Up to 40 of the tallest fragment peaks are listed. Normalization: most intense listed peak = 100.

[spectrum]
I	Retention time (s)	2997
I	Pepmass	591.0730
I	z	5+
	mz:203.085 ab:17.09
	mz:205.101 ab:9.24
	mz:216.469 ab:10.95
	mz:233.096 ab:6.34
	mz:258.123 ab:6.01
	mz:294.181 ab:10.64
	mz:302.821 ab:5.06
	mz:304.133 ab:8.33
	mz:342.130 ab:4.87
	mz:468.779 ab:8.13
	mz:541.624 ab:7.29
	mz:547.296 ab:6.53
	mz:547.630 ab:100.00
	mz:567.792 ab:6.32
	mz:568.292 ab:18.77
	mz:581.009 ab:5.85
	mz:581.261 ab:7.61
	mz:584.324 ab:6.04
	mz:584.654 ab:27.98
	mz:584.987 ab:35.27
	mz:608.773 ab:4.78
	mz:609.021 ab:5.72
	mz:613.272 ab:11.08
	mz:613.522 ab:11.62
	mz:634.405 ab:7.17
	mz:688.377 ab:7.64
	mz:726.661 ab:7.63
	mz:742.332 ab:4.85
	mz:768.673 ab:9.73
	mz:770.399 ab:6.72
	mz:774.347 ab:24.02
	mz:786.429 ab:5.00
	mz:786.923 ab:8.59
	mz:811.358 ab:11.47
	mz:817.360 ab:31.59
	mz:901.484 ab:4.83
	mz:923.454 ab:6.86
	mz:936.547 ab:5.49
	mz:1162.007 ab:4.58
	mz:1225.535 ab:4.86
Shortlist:
  VTMAVPEDLREAC[+305.0682]SNENVHKEFK	very low
Annotation: 294.181 y2 | 688.377 y5 | 901.484 y7 | 1225.535 y18++ | 817.360 y18+++

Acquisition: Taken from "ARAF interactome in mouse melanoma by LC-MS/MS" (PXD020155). The sample was obtained from Mus musculus. The sample: strain: NRAS-mutated mouse melanoma cells; material: cultured melanoma cells; medium: HAM F-12 with 10% fetal bovine serum; extract: anti-ARAF immunoprecipitation, on-bead tryptic digest. Protein digestion was performed with trypsin. Fragmentation: HCD; instrument: Q Exactive HF-X.